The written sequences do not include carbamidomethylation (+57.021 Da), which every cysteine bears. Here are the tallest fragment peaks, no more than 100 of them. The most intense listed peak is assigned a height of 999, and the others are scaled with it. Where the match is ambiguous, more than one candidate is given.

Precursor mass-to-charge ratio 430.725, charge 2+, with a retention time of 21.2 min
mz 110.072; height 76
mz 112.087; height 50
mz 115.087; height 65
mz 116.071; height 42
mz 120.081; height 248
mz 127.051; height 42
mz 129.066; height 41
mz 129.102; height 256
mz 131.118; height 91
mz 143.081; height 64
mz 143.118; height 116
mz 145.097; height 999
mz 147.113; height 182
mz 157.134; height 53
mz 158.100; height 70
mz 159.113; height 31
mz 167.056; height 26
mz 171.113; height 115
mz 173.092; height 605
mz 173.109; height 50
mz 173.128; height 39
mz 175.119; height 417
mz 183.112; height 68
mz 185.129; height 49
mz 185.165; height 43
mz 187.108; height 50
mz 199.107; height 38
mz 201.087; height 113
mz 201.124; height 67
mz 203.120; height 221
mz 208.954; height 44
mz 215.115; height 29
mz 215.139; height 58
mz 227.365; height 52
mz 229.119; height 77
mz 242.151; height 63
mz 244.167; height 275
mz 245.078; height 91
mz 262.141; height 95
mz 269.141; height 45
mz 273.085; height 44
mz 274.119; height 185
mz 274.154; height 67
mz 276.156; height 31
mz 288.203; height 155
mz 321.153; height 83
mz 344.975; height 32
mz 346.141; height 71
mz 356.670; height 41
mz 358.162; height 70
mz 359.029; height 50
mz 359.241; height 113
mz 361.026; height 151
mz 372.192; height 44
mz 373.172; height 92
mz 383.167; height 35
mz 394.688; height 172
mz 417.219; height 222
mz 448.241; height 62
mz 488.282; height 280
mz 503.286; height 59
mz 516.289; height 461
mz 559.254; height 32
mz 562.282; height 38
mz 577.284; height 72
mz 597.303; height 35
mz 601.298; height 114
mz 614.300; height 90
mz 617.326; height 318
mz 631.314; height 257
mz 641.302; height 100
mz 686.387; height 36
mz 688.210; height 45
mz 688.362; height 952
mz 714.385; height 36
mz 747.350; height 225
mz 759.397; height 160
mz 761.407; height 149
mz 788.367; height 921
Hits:
1. TAAEEALR: 99%
Modifications: none
Formula: C35H61N11O14
Taxon: Homo sapiens
Order taken from the database: none
Assignments: y(1) = 175.119 | y(2) = 288.203 | y(3) = 359.241 | y(4) = 488.282 | y(5) = 617.326 | y(6) = 688.362 | y(7) = 759.397 | b(2) = 173.092 | b(4) = 373.172 | a(2) = 145.097 | R-NH3 immonium = 112.087
Apparently also in the isolation window: MVDVGGQR/2 at m/z 431.22, with b(3) = 346.141 | y(4) = 417.219 | y(5) = 516.289 | b(6) = 559.254 | y(6) = 631.314

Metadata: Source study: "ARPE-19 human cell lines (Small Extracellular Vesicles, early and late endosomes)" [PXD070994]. Sample source (organism): Homo sapiens. The protease here was trypsin. Analysis was carried out on Q Exactive HF.